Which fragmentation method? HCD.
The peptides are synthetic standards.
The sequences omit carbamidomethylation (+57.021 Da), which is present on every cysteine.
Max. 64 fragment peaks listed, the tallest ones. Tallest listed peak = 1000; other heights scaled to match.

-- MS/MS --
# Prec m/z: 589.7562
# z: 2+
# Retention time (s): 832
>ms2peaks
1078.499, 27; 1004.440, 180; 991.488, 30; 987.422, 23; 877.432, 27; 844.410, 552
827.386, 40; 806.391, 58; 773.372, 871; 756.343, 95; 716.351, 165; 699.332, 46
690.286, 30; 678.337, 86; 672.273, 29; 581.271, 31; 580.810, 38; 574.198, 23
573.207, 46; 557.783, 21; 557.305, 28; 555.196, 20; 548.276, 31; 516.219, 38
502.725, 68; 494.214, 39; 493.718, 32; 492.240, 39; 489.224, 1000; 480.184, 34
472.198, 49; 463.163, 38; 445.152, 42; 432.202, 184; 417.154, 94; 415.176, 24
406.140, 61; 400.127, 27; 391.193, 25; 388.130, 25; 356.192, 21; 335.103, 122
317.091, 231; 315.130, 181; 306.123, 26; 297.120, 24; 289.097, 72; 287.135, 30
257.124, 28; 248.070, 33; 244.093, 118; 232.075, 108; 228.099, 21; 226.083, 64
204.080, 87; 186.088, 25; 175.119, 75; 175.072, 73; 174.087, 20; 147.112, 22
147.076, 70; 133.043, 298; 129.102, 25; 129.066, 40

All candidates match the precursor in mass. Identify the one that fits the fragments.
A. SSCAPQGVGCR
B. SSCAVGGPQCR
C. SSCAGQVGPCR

C - SSCAGQVGPCR. b and y ions matched to peaks: 8 for A, 8 for B and 13 for C.

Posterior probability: 99%
Fragment annotation: 489.224 y4+, 773.372 y7+, 844.410 y8+, 133.043 imm. C(cam), 317.091 b3-H2O+, 432.202 y3+, 1004.440 y9+, 716.351 y6+, 335.103 b3+, 232.075 internal CA, 756.343 y7-NH3+, 417.154 internal CAGQ, 204.080 internal CA-CO, 175.119 y1+, 175.072 b2+, 289.097 internal CAG, 147.076 a2+, 502.725 y9++, 406.140 b4+, 472.198 y4-NH3+, 573.207 b6-H2O+, 699.332 y6-NH3+, 445.152 b5-H2O+, 827.386 y8-NH3+, 129.066 internal AG, 494.214 y9-NH3++, 463.163 b5+, 248.070 internal SC, 690.286 b7+, 672.273 b7-H2O+, 257.124 internal AGQ, 388.130 b4-H2O+, 186.088 internal GQ, 415.176 y3-NH3+, 574.198 b6-NH3+, 987.422 y9-NH3+, 356.192 internal AGQV